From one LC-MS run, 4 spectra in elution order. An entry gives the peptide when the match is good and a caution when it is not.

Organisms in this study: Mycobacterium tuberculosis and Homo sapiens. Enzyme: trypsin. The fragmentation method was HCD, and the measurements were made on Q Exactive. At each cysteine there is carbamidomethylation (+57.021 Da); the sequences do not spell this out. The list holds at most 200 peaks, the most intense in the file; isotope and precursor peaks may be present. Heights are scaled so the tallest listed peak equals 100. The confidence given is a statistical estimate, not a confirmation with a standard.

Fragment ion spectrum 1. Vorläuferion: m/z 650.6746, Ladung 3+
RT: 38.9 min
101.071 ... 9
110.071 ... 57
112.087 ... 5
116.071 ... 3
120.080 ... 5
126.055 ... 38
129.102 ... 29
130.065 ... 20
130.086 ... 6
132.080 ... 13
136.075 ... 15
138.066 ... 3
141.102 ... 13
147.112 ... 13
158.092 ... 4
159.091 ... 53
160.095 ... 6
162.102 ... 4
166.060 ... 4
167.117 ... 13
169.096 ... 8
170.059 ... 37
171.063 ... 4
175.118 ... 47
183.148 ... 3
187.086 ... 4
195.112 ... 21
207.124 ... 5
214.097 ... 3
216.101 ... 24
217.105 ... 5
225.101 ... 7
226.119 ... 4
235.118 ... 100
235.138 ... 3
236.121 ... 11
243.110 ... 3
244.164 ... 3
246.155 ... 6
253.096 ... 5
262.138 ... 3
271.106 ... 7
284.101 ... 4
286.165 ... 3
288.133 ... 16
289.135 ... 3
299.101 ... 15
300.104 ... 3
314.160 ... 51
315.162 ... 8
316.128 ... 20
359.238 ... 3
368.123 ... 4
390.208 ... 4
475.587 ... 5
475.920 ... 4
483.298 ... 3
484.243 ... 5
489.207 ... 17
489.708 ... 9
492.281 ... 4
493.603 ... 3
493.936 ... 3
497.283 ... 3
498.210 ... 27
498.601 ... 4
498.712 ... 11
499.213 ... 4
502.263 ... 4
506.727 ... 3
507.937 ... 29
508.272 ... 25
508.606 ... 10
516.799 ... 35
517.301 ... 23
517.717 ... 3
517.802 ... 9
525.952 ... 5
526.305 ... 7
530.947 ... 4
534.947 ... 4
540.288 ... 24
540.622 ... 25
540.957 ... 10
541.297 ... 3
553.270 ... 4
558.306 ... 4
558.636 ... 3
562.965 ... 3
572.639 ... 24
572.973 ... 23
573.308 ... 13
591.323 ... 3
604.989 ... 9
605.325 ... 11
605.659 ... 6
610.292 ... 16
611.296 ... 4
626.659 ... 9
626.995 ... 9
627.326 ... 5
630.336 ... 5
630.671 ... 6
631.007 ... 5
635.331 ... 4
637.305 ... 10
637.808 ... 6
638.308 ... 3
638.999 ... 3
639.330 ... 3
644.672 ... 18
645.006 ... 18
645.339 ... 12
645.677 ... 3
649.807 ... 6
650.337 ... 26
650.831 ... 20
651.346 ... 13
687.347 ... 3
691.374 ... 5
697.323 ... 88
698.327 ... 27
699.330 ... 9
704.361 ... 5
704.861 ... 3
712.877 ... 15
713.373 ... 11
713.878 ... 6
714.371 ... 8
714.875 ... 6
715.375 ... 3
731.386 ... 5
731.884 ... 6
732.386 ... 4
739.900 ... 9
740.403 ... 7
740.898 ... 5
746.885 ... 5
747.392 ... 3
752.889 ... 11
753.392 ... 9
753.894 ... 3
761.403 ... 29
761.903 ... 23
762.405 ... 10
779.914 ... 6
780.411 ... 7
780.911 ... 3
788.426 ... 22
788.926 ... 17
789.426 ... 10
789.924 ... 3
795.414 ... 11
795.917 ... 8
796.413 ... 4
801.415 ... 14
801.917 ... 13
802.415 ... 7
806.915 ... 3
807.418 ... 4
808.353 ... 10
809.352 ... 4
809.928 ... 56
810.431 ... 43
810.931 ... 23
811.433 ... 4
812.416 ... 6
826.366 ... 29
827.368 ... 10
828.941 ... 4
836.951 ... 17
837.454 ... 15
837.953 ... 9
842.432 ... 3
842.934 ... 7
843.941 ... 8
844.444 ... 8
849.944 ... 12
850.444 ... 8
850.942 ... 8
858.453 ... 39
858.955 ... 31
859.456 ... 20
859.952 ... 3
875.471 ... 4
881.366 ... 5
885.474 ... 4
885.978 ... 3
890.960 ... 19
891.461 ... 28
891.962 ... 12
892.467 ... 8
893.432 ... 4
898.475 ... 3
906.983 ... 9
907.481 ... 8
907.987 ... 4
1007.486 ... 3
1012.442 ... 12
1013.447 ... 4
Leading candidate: HPPPPPFQNQQRPPR[Deamidated]R
Estimated confidence: low
Competing matches: n/a
Fragment annotation:
235.12  b2
110.07  immonium H
809.93  b14^2
314.16  b3-H2O
175.12  y1
810.43  b14^2 isotope
858.45  y14^2
858.96  y14^2 isotope
761.40  b13^2
540.62  y13^3 isotope
540.29  y13^3
572.64  y14^3
761.90  b13^2 isotope
810.93  b14^2 2nd isotope
572.97  y14^3 isotope
859.46  y14^2 2nd isotope
644.67  prec-H2O^3
645.01  prec-H2O^3 isotope
712.88  y11^2
801.42  b14-NH3^2
573.31  y14^3 2nd isotope
801.92  b14-NH3^2 isotope
849.94  y14-NH3^2
645.34  prec-H2O^3 2nd isotope
605.33  b6-H2O
752.89  b13-NH3^2
236.12  b2 isotope
713.37  y11^2 isotope
762.41  b13^2 2nd isotope
540.96  y13^3 2nd isotope
753.39  b13-NH3^2 isotope
906.98  y15^2
101.07  immonium Q
604.99  y15^3
850.44  y14-NH3^2 isotope
907.48  y15^2 isotope
850.94  y14-NH3^2 2nd isotope
315.16  b3-H2O isotope
526.31  y4
802.42  b14-NH3^2 2nd isotope
713.88  y11^2 2nd isotope
120.08  immonium F
112.09  immonium R-NH3
704.36  b12-NH3^2
207.12  a2
811.43  b14^2 3rd isotope
158.09  y1-NH3
907.99  y15^2 2nd isotope
859.95  y14^2 3rd isotope
753.89  b13-NH3^2 2nd isotope
541.30  y13^3 3rd isotope
645.68  prec-H2O^3 3rd isotope
898.48  y15-NH3^2
704.86  b12-NH3^2 isotope

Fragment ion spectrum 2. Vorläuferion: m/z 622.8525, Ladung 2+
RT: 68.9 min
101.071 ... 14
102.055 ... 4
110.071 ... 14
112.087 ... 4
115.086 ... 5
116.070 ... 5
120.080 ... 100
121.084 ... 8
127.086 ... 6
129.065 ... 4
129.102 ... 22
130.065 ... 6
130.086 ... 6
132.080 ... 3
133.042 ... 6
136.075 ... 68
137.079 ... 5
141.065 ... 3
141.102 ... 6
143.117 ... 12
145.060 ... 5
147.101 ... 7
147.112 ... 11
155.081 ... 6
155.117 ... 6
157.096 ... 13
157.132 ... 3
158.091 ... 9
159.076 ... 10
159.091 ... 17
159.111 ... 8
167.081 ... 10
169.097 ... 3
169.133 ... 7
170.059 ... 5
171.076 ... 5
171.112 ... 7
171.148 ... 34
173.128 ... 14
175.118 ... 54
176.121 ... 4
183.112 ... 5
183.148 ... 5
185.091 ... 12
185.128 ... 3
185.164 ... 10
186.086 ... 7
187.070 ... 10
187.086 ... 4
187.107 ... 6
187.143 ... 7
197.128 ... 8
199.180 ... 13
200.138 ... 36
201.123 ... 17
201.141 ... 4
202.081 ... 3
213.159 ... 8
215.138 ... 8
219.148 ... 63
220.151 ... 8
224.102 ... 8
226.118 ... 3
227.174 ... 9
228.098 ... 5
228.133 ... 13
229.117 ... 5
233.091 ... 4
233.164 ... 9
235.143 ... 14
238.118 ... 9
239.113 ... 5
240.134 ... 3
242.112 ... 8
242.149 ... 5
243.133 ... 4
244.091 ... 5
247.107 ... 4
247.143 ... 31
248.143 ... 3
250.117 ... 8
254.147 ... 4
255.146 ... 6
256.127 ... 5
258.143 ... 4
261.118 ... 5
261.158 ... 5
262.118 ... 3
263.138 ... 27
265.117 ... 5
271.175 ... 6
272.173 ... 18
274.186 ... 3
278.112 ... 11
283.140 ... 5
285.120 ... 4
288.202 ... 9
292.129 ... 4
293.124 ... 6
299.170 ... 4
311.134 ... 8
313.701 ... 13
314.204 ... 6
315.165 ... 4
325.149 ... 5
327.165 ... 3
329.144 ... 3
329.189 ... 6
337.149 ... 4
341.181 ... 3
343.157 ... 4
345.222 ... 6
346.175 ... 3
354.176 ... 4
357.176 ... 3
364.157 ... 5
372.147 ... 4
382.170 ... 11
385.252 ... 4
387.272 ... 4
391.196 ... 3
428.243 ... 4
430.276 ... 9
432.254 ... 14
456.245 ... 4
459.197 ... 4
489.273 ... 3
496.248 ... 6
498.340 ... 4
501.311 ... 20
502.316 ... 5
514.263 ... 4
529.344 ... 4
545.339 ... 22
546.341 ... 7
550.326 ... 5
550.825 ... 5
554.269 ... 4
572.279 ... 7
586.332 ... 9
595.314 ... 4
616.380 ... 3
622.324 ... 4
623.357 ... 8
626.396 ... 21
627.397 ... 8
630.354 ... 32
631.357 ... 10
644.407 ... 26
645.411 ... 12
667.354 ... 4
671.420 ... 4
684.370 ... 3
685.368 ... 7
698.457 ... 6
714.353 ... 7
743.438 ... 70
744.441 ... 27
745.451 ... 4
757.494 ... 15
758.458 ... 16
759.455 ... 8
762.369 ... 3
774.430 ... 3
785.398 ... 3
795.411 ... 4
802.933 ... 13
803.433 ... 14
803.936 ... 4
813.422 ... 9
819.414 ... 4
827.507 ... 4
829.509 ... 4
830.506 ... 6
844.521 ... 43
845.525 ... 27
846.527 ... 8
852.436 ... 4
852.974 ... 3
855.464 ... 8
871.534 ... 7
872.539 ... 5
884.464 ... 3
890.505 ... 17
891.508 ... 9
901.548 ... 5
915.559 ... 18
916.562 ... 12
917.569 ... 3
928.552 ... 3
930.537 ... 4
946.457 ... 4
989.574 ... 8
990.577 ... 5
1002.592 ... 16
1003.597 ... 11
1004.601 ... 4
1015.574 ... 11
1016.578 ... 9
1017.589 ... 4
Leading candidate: VQGDSLVILSGR with an M+1 precursor
Estimated confidence: very high
Competing matches: n/a
Fragment annotation:
175.12  y1
844.52  y8
200.14  a2
845.53  y8 isotope
644.41  y6
545.34  y5
626.40  y6-H2O
757.49  y7
101.07  immonium Q
432.25  y4
228.13  b2
313.70  y6-H2O^2
645.41  y6 isotope
382.17  b4-H2O
158.09  y1-NH3
627.40  y6-H2O isotope
846.53  y8 2nd isotope
546.34  y5 isotope
314.20  y6-H2O^2 isotope
112.09  immonium R-NH3
201.14  a2 isotope
176.12  y1 isotope

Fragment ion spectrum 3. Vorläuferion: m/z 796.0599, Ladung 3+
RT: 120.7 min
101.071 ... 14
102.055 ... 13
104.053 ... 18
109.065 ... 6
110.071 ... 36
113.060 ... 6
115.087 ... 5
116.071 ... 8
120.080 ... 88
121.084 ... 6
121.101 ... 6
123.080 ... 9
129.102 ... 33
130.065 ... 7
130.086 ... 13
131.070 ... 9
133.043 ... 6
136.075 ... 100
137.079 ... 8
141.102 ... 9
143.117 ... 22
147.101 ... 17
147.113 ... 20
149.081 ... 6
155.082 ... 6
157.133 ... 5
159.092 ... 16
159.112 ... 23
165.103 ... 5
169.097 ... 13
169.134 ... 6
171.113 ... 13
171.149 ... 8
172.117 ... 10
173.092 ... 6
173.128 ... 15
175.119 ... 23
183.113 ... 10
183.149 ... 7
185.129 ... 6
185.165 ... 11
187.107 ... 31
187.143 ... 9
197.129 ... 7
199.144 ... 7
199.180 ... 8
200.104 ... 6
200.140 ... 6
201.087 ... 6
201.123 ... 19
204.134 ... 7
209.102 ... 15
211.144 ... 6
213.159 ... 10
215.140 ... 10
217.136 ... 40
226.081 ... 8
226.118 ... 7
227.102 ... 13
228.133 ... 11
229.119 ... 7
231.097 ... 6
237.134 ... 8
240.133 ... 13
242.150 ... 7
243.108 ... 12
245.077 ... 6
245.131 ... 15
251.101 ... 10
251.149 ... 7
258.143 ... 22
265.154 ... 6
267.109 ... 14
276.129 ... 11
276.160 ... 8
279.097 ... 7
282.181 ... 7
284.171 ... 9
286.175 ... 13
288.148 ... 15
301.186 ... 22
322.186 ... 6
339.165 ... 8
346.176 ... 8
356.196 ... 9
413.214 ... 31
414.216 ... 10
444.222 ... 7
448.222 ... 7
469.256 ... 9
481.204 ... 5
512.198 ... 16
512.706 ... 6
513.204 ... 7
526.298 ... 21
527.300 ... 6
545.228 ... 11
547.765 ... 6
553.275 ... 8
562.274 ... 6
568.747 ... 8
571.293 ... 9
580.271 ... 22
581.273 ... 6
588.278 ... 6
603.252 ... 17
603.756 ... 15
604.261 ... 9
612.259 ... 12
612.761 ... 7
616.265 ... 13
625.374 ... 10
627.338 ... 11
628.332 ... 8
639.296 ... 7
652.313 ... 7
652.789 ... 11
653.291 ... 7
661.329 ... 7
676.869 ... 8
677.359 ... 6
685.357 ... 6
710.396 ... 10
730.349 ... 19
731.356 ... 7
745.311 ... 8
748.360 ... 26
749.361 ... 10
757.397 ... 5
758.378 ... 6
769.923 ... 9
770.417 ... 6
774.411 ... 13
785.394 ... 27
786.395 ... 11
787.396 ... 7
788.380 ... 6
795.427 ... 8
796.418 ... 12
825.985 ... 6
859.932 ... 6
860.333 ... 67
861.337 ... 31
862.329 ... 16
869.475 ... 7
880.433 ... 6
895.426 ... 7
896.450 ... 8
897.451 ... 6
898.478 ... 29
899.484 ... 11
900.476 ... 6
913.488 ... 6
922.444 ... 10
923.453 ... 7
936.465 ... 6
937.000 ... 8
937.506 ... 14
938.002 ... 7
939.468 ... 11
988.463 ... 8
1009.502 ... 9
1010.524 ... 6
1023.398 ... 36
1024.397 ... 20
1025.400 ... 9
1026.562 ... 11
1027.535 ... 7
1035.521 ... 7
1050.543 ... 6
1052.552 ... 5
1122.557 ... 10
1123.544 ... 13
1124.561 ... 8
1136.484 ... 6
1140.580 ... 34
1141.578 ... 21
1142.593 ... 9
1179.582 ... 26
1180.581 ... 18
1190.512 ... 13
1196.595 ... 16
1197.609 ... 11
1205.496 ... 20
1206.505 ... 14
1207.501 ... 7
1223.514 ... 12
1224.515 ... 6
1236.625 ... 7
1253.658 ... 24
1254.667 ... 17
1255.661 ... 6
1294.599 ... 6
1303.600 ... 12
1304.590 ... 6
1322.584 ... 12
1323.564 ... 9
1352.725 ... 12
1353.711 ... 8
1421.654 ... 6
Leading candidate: no confident match

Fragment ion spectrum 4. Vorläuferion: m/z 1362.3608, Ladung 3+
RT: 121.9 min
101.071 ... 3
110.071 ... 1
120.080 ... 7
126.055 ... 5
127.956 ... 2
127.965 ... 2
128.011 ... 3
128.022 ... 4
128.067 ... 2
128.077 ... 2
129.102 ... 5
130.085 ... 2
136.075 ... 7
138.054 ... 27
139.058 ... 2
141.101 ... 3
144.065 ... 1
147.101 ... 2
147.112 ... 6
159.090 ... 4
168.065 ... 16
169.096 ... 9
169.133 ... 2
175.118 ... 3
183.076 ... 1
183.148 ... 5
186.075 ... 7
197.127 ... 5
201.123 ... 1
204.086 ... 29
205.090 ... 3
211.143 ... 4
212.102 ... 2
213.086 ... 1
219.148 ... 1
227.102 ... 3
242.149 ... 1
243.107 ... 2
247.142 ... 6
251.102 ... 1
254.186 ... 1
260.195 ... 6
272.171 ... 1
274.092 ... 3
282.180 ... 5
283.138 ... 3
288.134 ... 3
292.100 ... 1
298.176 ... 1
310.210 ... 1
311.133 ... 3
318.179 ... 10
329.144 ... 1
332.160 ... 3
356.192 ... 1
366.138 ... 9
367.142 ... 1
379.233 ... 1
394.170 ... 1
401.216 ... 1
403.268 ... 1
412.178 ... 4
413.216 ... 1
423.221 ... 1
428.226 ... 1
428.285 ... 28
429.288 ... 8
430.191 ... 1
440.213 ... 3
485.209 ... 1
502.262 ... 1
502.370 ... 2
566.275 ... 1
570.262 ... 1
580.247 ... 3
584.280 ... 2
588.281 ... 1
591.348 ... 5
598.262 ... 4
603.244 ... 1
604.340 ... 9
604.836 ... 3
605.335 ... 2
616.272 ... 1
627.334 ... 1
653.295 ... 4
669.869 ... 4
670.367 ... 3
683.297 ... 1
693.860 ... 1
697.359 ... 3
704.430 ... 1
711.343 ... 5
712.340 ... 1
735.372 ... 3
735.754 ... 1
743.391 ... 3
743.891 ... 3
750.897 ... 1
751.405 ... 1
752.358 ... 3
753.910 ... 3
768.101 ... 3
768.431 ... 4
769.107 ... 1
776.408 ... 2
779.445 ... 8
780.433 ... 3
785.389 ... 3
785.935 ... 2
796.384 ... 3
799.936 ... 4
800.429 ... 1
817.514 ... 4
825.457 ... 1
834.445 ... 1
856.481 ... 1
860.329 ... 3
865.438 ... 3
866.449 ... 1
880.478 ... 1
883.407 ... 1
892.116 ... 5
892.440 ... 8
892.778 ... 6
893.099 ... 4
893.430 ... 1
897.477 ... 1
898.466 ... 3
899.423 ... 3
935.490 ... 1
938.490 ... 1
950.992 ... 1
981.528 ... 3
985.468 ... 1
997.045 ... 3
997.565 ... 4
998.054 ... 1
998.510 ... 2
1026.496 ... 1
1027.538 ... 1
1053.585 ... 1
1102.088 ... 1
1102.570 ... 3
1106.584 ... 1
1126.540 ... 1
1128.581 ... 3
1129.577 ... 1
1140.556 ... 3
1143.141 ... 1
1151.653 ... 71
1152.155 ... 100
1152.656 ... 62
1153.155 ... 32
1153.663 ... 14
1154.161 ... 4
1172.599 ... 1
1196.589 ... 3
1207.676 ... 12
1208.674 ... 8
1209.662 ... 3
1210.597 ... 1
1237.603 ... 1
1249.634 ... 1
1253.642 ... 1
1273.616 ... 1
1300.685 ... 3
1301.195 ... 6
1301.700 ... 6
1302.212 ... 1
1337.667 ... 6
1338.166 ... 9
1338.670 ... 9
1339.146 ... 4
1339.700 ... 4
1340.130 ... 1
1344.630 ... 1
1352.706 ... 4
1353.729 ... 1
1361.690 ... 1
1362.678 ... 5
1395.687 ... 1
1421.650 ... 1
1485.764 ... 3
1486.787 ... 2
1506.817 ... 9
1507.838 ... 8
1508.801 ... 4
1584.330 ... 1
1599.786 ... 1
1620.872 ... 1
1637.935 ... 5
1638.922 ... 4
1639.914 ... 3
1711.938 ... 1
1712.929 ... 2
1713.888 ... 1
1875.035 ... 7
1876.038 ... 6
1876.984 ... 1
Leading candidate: EAQTWLTSPNLDNELPAPSWNVLPAPLFTTPGHLLDK with an M+2 precursor
Estimated confidence: low
Competing matches: EAQTWLTSPNLDNELPAPSWN[Deamidated]VLPAPLFTTPGHLLDK with an M+1 precursor [very low]
Fragment annotation under the best match:
1506.82  y14
779.45  y7
120.08  immonium F
147.11  y1
129.10  y1-H2O
711.34  b6-H2O
598.26  b5-H2O
159.09  immonium W
412.18  b4-H2O
669.87  y12^2
101.07  immonium Q
311.13  b3-H2O
670.37  y12^2 isotope
981.53  y9
1128.58  y10
899.42  b8-H2O
753.91  y14^2
130.09  y1-NH3
880.48  y8
430.19  b4
183.08  b2-H2O
110.07  immonium H
616.27  b5
1361.69  prec^3
712.34  b6-H2O isotope
1129.58  y10 isotope
1102.09  y20^2
329.14  b3
1053.59  y19^2